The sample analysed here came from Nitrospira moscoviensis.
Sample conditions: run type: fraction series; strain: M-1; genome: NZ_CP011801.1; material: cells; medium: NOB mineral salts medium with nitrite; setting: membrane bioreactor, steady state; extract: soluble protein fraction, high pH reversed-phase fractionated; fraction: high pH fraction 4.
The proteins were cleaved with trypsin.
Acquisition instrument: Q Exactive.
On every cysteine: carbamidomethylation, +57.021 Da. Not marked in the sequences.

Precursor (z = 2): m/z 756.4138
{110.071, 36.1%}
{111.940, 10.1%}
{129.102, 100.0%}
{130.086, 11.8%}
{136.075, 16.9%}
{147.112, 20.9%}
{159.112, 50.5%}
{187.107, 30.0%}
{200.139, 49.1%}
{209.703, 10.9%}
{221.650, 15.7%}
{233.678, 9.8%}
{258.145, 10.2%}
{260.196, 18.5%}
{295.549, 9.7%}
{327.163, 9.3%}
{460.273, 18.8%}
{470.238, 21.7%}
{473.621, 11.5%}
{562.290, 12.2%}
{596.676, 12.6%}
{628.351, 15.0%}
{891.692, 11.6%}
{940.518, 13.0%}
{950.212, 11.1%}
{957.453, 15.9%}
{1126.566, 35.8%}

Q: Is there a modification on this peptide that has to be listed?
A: The answer is no.

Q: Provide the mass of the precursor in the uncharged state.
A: Computed: 1510.813 Da. Method: (m/z − 1.00728) × 2.

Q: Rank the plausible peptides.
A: SVAKGEVMHLAELK
Chance of being right: 99%

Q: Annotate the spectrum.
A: y1 147.112, y2 260.196, y4 460.273, y8 940.518, y10 1126.566, b2 187.107, b3 258.145, b9 2+ 470.238, b11 2+ 562.290, y1-H2O 129.102, y1-NH3 130.086, a2 159.112, int(AK) 200.139, immonium H 110.071

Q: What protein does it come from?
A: Transcription termination factor Rho (rho, A0A0K2G8R5), residues 2 to 15.

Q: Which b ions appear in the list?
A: b2, b3, b9 and b11.

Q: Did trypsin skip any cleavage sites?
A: Cleavage was missed after K4, for a total of 1.